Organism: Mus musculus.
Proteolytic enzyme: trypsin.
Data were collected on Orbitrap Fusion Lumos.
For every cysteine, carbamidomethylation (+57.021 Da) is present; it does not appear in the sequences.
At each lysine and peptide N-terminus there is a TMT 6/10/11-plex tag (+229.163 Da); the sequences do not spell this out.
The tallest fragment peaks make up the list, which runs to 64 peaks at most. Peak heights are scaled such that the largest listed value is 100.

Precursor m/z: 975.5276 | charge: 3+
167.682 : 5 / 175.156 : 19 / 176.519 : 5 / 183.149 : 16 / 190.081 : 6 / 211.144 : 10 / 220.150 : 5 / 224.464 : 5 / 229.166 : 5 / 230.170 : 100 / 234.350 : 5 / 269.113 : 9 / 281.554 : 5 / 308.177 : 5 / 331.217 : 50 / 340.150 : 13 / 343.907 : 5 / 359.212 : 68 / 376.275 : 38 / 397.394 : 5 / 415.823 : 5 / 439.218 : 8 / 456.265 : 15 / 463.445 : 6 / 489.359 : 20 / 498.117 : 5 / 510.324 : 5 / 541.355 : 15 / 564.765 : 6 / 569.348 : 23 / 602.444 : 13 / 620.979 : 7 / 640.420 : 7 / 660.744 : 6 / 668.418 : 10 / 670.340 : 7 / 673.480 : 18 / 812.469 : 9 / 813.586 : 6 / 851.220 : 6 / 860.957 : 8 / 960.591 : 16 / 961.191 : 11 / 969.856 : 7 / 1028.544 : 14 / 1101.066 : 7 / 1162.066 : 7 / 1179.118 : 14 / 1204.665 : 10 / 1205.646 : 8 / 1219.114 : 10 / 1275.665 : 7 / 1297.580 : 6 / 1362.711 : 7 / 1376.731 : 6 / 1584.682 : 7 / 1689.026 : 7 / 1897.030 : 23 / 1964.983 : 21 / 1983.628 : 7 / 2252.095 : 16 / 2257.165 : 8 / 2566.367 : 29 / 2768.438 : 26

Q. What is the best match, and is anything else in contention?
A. EPIVGSTDYGKDEDSAEALLK - 99%

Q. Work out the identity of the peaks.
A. 183.149 is internal-PI-CO | 211.144 is internal-PI | 230.170 is whole tag | 331.217 is a1 | 359.212 is b1 | 376.275 is y1 | 456.265 is b2 | 489.359 is y2 | 541.355 is a3 | 569.348 is b3 | 602.444 is y3 | 640.420 is a4 | 668.418 is b4 | 673.480 is y4 | 812.469 is b6 | 860.957 is b12^2 | 960.591 is y7 | 969.856 is precursor-NH3^3 | 1028.544 is b8 | 1162.066 is b18^2 | 1204.665 is y9 | 1897.030 is y13 | 1964.983 is b14 | 2252.095 is b17 | 2257.165 is y17 | 2566.367 is y20

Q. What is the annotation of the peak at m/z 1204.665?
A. m/z 1204.665 is y9: the last 9 residues (EDSAEALLK), charge 1+.

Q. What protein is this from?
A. Spectrin alpha chain, non-erythrocytic 1 (Sptan1, P16546), residues 910 to 930.

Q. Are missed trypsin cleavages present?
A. 1; cleavage was missed after K11.